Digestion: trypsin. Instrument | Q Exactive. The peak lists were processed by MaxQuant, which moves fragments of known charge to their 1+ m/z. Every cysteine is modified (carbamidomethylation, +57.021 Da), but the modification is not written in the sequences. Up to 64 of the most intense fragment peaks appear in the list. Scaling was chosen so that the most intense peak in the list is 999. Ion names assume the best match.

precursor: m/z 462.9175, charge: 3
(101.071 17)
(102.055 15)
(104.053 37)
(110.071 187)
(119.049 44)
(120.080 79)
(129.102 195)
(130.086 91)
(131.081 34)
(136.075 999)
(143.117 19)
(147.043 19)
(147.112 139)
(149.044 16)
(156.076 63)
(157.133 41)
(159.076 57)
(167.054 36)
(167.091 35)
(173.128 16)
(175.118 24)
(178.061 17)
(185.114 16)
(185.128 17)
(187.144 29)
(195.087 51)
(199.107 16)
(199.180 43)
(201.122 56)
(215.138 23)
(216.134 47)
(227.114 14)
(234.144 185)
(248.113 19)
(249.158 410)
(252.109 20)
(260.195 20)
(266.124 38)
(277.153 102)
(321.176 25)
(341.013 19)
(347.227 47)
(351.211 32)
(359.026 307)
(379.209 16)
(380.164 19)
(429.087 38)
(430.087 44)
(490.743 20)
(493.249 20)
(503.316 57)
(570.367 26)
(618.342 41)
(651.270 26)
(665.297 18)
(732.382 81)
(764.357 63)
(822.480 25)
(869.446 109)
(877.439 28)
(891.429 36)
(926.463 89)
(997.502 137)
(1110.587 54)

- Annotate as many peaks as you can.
  147.112 y1 +K, 234.144 y2 +S, 347.227 y3 +I, 503.316 y5 +GV, 618.342 y6 +D, 1110.587 y11, 277.153 b2 +YI, 129.102 y1-H2O, 130.086 y1-NH3, 216.134 y2-H2O, 215.138 y4-NH3(2+), 249.158 a2, 167.091 internal-GH-CO, 173.128 internal-IS-CO, 195.087 internal-GH, 201.122 internal-IS, 266.124 internal-HQ, 101.071 immonium Q, 110.071 immonium H, 136.075 immonium Y

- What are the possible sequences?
  YIVAGHQDGVISK [99%]

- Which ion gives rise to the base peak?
  Assignment for m/z 136.075: immonium Y, i.e. the immonium ion of tyrosine.

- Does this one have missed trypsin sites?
  None present.

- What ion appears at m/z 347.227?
  m/z 347.227 is labelled y3, which refers to the last 3 residues (ISK), charge 1+.

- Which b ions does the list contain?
  b2.